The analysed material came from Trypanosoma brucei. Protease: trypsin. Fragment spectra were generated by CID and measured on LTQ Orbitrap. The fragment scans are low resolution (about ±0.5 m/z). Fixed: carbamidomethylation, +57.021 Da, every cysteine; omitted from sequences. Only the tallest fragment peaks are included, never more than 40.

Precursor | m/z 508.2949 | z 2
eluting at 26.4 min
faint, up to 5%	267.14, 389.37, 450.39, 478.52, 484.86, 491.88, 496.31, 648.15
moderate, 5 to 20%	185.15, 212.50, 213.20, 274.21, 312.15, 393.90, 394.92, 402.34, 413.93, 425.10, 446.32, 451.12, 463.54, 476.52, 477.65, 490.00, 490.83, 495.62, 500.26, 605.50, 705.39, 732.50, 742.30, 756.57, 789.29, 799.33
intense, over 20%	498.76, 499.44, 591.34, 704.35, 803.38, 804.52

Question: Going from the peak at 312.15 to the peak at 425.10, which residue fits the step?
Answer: Observed 112.95, residue mass 113.08, matched to leucine or isoleucine (L/I).

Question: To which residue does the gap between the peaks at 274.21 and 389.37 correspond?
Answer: A difference of 115.16 is observed; it matches aspartate (D), residue mass 115.03.

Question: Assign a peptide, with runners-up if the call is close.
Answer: VIVIDSDVR, confident, 99%

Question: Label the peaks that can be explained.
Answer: y7 803.38, y6 704.35, y5 591.34, p-H2O^2 499.44, y7+i 804.52, b2 213.20, a2 185.15, y2 274.21, y4 476.52, b4 425.10, b3 312.15, y7^2 402.34, b7 742.30, y6+i 705.39, y3 389.37

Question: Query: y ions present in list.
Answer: y2, y3, y4, y5, y6 and y7.